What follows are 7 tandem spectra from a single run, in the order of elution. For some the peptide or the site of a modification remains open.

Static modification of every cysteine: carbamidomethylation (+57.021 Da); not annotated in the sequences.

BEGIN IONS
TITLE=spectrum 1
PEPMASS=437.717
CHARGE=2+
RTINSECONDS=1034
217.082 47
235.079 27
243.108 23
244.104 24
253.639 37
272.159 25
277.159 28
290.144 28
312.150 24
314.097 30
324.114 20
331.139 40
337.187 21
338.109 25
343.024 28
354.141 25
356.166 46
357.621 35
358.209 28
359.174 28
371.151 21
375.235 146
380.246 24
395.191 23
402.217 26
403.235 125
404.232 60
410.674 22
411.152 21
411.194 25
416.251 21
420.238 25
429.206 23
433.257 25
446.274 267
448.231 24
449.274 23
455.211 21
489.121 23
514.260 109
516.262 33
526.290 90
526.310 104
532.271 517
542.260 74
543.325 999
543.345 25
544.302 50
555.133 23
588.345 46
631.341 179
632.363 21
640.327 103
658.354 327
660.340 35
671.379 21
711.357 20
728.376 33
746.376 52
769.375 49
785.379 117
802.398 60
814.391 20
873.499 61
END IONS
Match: SEDPASIR (99%)
PTMs: none
Formula: C35H59N11O15
Explained intensity: 41%
Peak assignments: y5 543.325, y6 658.354, y4 446.274, y3 375.235, b2 217.082, b3-H2O 314.097, y3-NH3 358.209, int. ASI 272.159, precursor-NH3(2+) 429.206, b4-H2O 411.152

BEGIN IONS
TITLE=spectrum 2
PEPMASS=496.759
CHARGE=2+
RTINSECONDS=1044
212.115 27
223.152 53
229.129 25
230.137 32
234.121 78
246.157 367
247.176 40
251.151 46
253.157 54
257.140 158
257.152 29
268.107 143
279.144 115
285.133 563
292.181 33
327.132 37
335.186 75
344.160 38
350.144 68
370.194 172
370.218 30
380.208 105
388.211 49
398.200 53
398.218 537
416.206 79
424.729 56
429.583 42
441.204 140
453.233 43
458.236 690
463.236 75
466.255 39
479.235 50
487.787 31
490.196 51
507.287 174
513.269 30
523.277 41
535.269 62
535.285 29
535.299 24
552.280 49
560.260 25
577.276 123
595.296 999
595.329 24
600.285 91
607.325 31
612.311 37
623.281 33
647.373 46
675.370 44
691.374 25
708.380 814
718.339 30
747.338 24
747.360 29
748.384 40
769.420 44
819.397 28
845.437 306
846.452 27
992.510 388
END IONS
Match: FHLHPDAR (99%)
PTMs: none
Formula: C45H65N15O11
Explained intensity: 70%
Peak assignments: y5 595.296, y6 708.380, y4 458.236, b2 285.133, b3 398.218, precursor 992.510, y2 246.157, y7 845.437, a4 507.287, a2 257.140, y4-NH3 441.204, b3-H2O 380.208, int. HPD 350.144, int. HLH 388.211, int. HL 251.151, y3-NH3 344.160, b4 535.285, b6 747.360, y2-NH3 229.129

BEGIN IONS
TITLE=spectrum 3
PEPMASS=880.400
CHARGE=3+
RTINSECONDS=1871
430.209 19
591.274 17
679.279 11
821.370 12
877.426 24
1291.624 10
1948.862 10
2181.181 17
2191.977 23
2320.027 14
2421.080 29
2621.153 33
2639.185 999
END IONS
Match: AFTQDDAHIFCREEQVTEESAR (60%) or anything else (40%)
Peak assignments: precursor 2639.185, y20 2421.080, y18 2191.977, b4-H2O 430.209, y5 591.274, y19 2320.027

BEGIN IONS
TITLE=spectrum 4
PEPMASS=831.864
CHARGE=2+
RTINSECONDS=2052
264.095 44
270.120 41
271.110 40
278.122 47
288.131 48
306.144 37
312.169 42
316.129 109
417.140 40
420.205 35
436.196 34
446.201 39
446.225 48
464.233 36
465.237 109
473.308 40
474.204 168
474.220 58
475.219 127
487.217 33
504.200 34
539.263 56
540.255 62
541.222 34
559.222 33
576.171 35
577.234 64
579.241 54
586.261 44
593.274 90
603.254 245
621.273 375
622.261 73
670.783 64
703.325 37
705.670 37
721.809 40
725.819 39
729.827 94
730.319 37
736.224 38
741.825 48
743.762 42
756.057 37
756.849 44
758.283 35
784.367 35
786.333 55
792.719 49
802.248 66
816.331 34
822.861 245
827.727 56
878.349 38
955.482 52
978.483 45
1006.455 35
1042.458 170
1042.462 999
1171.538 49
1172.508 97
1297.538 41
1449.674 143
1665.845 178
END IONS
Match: FGTWEPENYSGGYR (90%)
PTMs: none
Formula: C76H99N19O24
Explained intensity: 31%
Peak assignments: b5 621.273, precursor-H2O(2+) 822.861, b5-H2O 603.254, y9 1042.458, int. GTWE 474.204, y12(2+) 729.827, a5 593.274, y11-NH3(2+) 670.783, b4-H2O 474.220, y5 539.263, y10(2+) 586.261, b3 306.144

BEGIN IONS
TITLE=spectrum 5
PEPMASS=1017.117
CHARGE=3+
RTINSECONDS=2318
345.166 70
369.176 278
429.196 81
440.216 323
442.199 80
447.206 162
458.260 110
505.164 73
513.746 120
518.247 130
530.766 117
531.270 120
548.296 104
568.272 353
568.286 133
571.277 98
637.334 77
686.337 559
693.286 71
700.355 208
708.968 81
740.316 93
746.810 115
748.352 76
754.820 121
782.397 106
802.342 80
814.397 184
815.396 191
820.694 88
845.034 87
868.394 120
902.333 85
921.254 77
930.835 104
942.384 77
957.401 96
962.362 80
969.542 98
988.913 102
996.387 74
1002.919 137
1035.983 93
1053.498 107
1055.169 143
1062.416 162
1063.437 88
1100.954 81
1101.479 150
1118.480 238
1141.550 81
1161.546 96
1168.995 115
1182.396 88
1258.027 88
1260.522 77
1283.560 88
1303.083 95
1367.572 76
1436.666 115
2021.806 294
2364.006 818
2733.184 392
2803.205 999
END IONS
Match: FVFHNPNETDACGCGESVTIQPAAEALD (90%)
PTMs: only the fixed ones
Formula: C129H193N35O47S2
Explained intensity: 46%
Peak assignments: b26 2803.205, b21 2364.006, y7 686.337, int. PAAEA 440.216, b18 2021.806, int. PAAE 369.176, b20(2+) 1118.480, y8 13C 815.396, y8 814.397, y4 447.206, y5 518.247, b4 531.270, y6-H2O 571.277, b23-NH3(2+) 1258.027, y4-H2O 429.196

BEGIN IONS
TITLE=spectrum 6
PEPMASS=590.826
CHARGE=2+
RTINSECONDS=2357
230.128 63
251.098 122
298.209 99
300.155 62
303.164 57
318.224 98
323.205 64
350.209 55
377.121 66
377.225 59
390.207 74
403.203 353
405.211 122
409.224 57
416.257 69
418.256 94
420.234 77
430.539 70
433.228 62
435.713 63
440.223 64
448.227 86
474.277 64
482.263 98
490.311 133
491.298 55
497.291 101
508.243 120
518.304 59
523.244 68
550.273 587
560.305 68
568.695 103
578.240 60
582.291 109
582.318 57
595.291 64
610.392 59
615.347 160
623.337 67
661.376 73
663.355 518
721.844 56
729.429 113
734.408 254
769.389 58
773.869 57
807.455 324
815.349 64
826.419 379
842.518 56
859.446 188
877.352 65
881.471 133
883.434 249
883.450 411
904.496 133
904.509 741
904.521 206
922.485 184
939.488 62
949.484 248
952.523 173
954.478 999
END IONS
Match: LLAGYIFGGNR (99%)
PTMs: none
Formula: C55H85N15O14
Explained intensity: 37%
Peak assignments: y9 954.478, y5 550.273, y6 663.355, y8 883.450, y7 826.419, y4 403.203, int. LAGY 405.211, b3 298.209, b5 518.304, precursor-NH3(2+) 582.318

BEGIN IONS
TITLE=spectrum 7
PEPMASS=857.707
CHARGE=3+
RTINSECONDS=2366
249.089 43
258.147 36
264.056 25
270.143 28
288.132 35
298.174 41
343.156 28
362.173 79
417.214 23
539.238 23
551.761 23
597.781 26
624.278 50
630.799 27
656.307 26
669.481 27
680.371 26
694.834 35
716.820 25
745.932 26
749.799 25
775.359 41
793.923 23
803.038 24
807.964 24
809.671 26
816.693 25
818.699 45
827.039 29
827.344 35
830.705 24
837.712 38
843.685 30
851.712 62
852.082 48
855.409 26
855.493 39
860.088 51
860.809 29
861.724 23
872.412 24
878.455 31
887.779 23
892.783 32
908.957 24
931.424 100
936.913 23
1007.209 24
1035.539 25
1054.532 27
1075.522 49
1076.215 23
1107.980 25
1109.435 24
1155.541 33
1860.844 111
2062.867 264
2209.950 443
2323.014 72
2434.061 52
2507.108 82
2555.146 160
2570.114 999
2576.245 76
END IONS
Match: M[+15.9949]TLFDSPDFEGHEGVHAFFDEK (90%)
PTMs: oxidation on M1
Formula: C116H159N27O38S
Explained intensity: 30%
Peak assignments: y19 2209.950, y18 2062.867, y16 1860.844, b3 362.173, y20 2323.014, precursor-H2O(3+) 851.712, b5 624.278, b2 249.089, b3-CH4SO 298.174, y2-H2O 258.147, y5(2+) 343.156

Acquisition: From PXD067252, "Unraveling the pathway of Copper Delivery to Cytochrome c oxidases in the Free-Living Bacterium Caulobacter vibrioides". Sample: Caulobacter vibrioides NA1000. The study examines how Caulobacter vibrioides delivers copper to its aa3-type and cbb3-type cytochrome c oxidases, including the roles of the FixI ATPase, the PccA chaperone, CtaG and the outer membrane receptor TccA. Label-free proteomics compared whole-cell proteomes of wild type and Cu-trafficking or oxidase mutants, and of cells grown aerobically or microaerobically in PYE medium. The sample: strain: NA1000; material: whole cells. Cleaved with trypsin. MS instrument: timsTOF Pro.